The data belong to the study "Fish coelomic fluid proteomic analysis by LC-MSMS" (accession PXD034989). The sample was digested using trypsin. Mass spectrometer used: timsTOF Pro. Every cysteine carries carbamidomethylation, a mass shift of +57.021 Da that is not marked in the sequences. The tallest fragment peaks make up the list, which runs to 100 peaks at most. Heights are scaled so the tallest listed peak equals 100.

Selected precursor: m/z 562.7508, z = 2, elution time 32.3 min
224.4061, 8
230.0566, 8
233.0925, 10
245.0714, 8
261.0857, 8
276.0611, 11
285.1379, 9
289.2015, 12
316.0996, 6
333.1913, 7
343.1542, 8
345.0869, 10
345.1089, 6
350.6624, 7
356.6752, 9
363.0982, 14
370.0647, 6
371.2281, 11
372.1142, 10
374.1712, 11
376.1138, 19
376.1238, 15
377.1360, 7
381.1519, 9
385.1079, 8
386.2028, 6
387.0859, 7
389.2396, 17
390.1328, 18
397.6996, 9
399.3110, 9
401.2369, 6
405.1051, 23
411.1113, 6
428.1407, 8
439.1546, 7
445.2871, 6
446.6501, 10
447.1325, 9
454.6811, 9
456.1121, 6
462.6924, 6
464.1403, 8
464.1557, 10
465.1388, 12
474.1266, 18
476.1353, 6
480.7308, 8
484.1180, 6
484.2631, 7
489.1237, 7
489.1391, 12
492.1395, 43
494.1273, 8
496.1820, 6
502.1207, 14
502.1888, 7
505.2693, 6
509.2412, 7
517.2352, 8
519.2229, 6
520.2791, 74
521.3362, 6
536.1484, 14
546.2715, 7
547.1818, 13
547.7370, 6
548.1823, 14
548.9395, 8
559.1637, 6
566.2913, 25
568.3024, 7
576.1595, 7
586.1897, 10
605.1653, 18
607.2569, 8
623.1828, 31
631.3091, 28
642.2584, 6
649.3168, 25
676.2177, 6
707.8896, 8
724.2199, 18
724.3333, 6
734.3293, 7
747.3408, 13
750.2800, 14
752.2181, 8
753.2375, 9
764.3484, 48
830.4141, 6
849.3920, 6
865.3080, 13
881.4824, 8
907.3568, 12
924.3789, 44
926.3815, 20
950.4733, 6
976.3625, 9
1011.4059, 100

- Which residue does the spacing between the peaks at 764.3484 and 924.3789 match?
  A gap of 160.0305 fits cysteine (C) with carbamidomethylation, residue mass 160.0306.

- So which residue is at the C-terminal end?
  The residue is lysine (K).

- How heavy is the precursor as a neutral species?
  1123.487 Da [(m/z − 1.00728) × 2].

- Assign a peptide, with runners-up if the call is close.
  LSCDEMELK
Conf.: confident

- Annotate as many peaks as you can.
  int SCD-18 at 345.09, int SCD at 363.10, y3-18 at 371.23, int MEL at 374.17, int DEM at 376.11, y3 at 389.24, int EME at 390.13, int CDE at 405.11, y7^2 at 462.69, int SCDE at 492.14, y4 at 520.28, int CDEM at 536.15, y5-18 at 631.31, y5 at 649.32, y6 at 764.35, b7 at 865.31, y7-17 at 907.36, y7 at 924.38, y8 at 1011.41

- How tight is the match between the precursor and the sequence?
  Error -1.7 ppm vs. calculated m/z 562.7517.

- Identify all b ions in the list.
  b7.

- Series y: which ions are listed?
  y3, y4, y5, y6, y7 and y8.

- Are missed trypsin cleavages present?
  No.